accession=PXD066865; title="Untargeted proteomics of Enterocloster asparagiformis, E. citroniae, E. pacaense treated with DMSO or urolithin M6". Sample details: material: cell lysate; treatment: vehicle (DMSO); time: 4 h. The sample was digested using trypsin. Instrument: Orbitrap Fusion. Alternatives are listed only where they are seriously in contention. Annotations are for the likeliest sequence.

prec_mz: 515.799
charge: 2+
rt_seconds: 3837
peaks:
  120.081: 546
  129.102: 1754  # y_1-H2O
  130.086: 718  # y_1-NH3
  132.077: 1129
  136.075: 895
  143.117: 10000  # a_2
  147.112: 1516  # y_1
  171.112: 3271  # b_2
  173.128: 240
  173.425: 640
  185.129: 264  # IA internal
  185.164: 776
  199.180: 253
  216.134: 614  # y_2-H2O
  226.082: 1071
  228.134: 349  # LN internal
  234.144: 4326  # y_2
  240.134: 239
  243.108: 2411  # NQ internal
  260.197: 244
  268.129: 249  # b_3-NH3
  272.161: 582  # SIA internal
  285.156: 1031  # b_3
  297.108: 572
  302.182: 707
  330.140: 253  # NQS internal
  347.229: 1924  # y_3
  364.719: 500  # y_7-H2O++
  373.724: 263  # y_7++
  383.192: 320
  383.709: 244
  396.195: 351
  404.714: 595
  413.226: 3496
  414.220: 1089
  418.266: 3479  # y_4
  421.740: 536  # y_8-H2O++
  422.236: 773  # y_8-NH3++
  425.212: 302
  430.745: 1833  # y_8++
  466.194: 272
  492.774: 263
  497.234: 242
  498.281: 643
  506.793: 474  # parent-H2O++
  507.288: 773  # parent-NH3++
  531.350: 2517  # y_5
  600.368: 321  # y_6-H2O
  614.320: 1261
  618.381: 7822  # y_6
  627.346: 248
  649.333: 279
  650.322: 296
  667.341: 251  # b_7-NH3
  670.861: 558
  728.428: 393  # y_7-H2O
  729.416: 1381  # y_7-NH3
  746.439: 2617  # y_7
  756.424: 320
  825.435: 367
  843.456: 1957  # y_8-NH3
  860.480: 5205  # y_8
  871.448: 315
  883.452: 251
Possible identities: {"GLNQSIALSK": "99%"}
Chemical formula: C44H79N13O15
Calculated monoisotopic mass: 1029.5819 Da
Bonds covered: 8 of 9
Precursor neutral mass: 1029.583 Da